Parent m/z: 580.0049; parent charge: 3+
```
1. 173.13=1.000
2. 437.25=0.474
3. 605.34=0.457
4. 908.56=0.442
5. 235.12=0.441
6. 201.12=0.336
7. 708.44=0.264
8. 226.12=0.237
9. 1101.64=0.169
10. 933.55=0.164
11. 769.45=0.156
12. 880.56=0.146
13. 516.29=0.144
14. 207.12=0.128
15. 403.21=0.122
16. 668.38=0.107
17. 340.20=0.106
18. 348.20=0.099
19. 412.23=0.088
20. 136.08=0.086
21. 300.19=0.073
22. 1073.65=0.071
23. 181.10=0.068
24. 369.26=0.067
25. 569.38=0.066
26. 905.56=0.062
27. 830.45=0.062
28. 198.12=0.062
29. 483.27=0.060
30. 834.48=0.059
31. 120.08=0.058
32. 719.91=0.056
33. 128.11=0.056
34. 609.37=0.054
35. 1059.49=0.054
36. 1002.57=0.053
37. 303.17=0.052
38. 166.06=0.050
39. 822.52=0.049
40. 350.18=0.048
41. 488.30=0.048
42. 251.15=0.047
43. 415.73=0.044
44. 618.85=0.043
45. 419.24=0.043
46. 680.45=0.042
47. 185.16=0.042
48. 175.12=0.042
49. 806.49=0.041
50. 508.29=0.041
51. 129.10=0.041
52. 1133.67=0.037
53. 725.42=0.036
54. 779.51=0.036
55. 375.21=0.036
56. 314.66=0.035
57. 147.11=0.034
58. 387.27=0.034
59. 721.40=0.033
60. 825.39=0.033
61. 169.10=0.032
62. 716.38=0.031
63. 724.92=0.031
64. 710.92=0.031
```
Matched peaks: 340.20 y3, 437.25 y4, 508.29 y5, 605.34 y6, 303.17 y6++, 830.45 y8, 415.73 y8++, 719.91 y13++, 769.45 y14++, 201.12 b2, 300.19 b3, 569.38 b5, 779.51 b7, 908.56 b8, 1133.67 b10, 419.24 y4-H2O, 716.38 y7-NH3, 173.13 a2, 880.56 a8, 169.10 int(PA), 198.12 int(PQ-CO), 207.12 int(PH-CO), 226.12 int(PQ), 235.12 int(PH), 251.15 int(HL), 348.20 int(PHL), 369.26 int(VIR), 403.21 int(PAPH), 516.29 int(PAPHL)
Hits:
  SIVIRPLEPQPAPHLA: near certain, 99%
Mods: none
Monoisotopic mass: 1736.9937 Da
Matched intensity: 69%
Bond coverage: 9 of 15
Protein match: 116 kDa U5 small nuclear ribonucleoprotein component (EFTUD2, Q15029)
Position in protein: 915-930
Protein's organism: Homo sapiens
Order not shown by the fragments: S1-I2, I4-R5, P6-L7, P9-Q10, H14-A16

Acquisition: Derived from Homo sapiens. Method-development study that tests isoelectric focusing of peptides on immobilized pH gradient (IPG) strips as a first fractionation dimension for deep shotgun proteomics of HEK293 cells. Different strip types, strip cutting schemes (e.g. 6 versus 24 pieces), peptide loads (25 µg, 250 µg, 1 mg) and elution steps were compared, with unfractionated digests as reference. The fragments were produced by HCD.